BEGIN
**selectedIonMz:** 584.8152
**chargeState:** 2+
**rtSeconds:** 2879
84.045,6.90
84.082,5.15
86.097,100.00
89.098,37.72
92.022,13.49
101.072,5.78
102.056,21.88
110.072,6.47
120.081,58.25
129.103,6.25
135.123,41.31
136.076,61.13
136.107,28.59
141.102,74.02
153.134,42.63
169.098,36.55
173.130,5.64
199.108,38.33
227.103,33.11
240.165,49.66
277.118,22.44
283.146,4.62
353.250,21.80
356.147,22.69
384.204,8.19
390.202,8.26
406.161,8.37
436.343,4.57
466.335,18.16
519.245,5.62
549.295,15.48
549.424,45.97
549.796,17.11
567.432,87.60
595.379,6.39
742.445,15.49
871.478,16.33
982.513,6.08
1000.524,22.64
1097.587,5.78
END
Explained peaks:
y1	153.134
y2	240.165
y3	353.250
y4	466.335
y5	595.379
y6	742.445
y7	871.478
y8	1000.524
y9	1097.587
y9²⁺	549.295
b2	169.098
y1-H2O	135.123
y1-NH3	136.107
y8-H2O	982.513
a2	141.102
internal PE-CO	199.108
internal PE	227.103
internal EF	277.118
internal PEE	356.147
internal FEL	390.202
internal EEF	406.161
internal EFEL	519.245
imm. E-H2O	84.045
imm. L/I	86.097
imm. E	102.056
imm. F	120.081
y9²⁺ 13C	549.796
Assignment: APEEFELLSK(+6.02)
Match confidence: 99%
Mods: a heavy SILAC label on K10; Formula: C47[13C]6H83N11O18; Calculated monoisotopic mass: 1167.6119 Da; Precursor mass error: +3.4 ppm; Share of listed intensity explained: 72%; Bond coverage: 9 of 9; Protein: Trimethyllysine dioxygenase, mitochondrial (Tmlhe, Q91ZE0); Location: 285-294; Species: Mus musculus; Order not shown by the fragments: none

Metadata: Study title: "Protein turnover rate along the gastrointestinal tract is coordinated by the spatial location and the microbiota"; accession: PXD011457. Organism(s): Mus musculus. enzyme=trypsin. Ion dissociation was performed by HCD.